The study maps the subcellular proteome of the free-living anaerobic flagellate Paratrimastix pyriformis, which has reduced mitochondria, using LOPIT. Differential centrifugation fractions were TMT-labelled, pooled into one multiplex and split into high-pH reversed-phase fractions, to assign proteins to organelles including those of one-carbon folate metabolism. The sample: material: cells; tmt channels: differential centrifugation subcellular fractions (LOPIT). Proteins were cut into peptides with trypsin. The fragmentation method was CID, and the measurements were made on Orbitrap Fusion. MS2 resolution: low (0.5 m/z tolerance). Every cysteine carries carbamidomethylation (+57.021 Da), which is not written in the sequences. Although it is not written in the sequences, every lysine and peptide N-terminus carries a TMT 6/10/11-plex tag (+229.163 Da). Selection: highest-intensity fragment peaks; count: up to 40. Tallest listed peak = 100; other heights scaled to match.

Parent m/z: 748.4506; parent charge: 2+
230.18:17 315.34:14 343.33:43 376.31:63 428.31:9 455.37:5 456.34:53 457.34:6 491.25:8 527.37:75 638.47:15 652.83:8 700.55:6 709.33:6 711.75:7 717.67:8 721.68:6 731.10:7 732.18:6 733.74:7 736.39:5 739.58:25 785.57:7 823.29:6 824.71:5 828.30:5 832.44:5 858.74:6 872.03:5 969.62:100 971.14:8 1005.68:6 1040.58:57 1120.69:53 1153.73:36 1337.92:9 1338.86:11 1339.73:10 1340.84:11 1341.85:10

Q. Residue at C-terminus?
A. It is lysine (K).

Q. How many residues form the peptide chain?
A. The peptide has 9 residues.

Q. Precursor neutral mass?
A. The calculation (m/z − 1.00728) × 2 returns 1494.887 Da.

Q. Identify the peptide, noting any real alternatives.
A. LIAPSFFDK
Confidence in the match: 99%
Alternatives: none found

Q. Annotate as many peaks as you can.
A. 376.31 y1 | 491.25 y2 | 638.47 y3 | 785.57 y4 | 969.62 y6 | 1040.58 y7 | 1153.73 y8 | 343.33 b1 | 456.34 b2 | 527.37 b3 | 858.74 b6 | 1005.68 b7 | 1120.69 b8 | 315.34 a1 | 428.31 a2 | 739.58 precursor-18^2 | 457.34 b2+i

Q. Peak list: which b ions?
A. b1, b2, b3, b6, b7 and b8.

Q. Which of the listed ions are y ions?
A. y1, y2, y3, y4, y6, y7 and y8.

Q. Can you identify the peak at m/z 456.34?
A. The identity of the m/z 456.34 peak is b2: the first 2 residues (LI), charge 1+.

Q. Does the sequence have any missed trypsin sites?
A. The peptide contains none.